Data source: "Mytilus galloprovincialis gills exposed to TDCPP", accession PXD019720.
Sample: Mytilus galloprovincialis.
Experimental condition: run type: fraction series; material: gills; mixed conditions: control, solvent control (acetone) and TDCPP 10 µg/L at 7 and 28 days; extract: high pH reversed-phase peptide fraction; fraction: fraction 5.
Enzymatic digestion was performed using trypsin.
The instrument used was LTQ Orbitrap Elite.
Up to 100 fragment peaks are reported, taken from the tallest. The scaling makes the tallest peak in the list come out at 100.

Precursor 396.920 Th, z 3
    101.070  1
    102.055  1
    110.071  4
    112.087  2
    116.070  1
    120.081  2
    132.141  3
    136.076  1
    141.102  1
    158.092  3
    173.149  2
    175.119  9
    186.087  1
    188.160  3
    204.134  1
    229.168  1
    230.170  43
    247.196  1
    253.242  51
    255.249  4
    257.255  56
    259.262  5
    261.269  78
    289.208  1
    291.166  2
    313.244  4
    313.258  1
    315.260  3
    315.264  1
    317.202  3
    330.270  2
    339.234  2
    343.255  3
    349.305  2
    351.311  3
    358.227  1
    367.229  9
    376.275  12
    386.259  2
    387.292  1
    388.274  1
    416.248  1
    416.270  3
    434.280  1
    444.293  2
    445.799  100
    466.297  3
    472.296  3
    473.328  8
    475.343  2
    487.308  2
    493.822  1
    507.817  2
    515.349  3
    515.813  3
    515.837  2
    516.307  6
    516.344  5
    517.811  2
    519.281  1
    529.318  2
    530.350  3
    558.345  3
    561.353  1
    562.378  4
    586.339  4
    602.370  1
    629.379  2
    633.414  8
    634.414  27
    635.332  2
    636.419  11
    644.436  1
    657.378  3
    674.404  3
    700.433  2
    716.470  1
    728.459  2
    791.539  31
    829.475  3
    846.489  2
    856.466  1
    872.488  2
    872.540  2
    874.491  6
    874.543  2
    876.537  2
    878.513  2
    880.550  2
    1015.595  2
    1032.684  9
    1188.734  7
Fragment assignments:
- y1 +R, 175.119
- y6, 846.489
- b1 +(tmt)-L, 343.255
- b2 +E, 472.296
- b3 +G, 529.318
- b4 +G, 586.339
- b5 +A, 657.378
- b6 2+ +K(tmt), 507.817
- y1-NH3, 158.092
- y2-NH3, 515.349
- y5-NH3, 700.433
- y6-NH3, 829.475
- a1, 315.260
- a4, 558.345
- a5, 629.379
- imm. E, 102.055
- imm. R-NH3, 112.087
- tag ion, 230.170
Rank 1: (tmt)-LEGGAK(tmt)R - toss-up, 45%; (tmt)-IEGGAK(tmt)R - toss-up, 45%
The sequence fits with Ile and with Leu.